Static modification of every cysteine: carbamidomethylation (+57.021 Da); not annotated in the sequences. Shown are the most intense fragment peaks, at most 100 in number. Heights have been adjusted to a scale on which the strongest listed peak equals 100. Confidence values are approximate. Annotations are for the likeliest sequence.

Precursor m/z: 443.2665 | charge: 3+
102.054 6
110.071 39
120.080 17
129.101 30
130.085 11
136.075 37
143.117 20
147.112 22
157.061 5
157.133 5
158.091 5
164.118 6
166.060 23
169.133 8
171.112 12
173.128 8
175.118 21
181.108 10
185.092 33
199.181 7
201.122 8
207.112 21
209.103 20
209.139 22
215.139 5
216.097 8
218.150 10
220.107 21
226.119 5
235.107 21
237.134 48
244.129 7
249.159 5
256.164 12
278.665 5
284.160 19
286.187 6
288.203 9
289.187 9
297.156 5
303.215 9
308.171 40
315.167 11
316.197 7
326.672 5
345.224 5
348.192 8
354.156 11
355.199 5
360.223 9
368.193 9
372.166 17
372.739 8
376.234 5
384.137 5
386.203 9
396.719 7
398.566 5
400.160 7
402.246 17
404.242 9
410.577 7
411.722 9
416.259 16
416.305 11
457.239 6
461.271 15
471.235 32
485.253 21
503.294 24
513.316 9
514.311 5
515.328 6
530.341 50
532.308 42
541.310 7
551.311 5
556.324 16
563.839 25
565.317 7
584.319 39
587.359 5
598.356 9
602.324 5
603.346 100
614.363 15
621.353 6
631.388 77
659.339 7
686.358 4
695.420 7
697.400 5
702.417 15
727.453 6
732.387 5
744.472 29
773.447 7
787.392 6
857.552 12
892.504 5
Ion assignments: 147.112 -> y1, 303.215 -> y2, 530.341 -> y4, 631.388 -> y5, 316.197 -> y5^2+, 744.472 -> y6, 372.739 -> y6^2+, 857.552 -> y7, 237.134 -> b2, 308.171 -> b3, 471.235 -> b4, 584.319 -> b5, 697.400 -> b6, 129.101 -> y1-H2O, 130.085 -> y1-NH3, 286.187 -> y2-NH3, 513.316 -> y4-NH3, 614.363 -> y5-NH3, 209.139 -> a2, 556.324 -> a5, 348.192 -> int(AYL), 372.166 -> int(HAY), 485.253 -> int(HAYL), 110.071 -> imm. H, 136.075 -> imm. Y
Suggested sequence: VHAYLLTNLRK
ID confidence: 0.99
Modified residues: none
Molecular formula: C61H102N18O15
Explained intensity: 41%
Bonds covered: 8 of 10
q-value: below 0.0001
Protein match: Sarcalumenin/eps15 family protein (TGME49_231210, A0A125YPI0)
Protein positions: 308-318
Observed mass: 1326.778 Da

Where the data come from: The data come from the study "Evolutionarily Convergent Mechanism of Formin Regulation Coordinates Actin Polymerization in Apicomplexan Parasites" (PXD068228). The sample originates from Toxoplasma gondii ME49. Recorded for this sample: strain: ME49; extract: in-gel tryptic digest. Proteolysis: trypsin. Instrument used: Orbitrap Eclipse.